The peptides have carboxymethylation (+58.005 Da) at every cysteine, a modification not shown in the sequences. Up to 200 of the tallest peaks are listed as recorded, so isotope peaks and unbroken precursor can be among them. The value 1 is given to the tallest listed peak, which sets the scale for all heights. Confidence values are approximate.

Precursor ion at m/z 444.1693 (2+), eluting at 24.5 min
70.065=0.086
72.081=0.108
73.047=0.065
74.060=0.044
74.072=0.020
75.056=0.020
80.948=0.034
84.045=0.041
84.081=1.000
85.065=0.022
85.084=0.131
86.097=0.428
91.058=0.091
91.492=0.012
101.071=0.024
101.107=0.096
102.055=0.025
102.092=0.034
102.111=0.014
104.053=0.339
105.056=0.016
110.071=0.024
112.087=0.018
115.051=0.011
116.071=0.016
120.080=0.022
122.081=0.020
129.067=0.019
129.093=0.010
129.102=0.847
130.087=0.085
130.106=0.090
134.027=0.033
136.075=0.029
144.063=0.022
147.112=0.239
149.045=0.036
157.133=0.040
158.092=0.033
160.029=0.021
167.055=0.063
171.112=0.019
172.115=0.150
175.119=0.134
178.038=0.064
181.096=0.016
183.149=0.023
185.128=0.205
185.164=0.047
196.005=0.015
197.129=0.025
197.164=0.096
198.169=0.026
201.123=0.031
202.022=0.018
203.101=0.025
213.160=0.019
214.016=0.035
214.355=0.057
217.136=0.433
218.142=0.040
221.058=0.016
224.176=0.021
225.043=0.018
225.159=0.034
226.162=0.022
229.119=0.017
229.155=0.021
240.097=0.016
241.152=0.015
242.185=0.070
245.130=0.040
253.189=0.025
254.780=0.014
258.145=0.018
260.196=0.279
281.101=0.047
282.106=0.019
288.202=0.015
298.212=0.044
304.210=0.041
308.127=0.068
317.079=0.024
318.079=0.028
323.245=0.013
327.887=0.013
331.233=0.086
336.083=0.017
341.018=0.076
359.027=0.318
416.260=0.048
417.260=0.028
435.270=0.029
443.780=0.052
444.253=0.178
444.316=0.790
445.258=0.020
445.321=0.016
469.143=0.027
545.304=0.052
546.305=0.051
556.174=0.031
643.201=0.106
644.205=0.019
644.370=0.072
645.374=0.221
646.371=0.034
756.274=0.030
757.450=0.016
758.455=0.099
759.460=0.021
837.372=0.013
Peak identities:
mz,ion
147.112,y1 +K
308.127,y2 +C
469.143,y3 +C
556.174,y4 +S
643.201,y5 +S
756.274,y6 +L
245.130,b2 +ML
129.102,y1-H2O
130.087,y1-NH3
217.136,a2
336.083,internal-SSC
84.081,imm K-NH3
86.097,imm L/I
101.107,imm K
104.053,imm M
85.084,imm K-NH3 13C
102.111,imm K 13C
105.056,imm M 13C
130.106,y1-H2O 13C
218.142,a2 13C
644.205,y5 13C
Best candidate: MLSSCCK
Match confidence: 98%
Calculated monoisotopic mass: 886.3235 Da
Explained intensity: 45%
Order not fixed by the main ion series: none

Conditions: Species listed for the study: Callithrix jacchus and Mus musculus. Proteins were digested with trypsin. Run on Q Exactive HF-X, fragmented with HCD.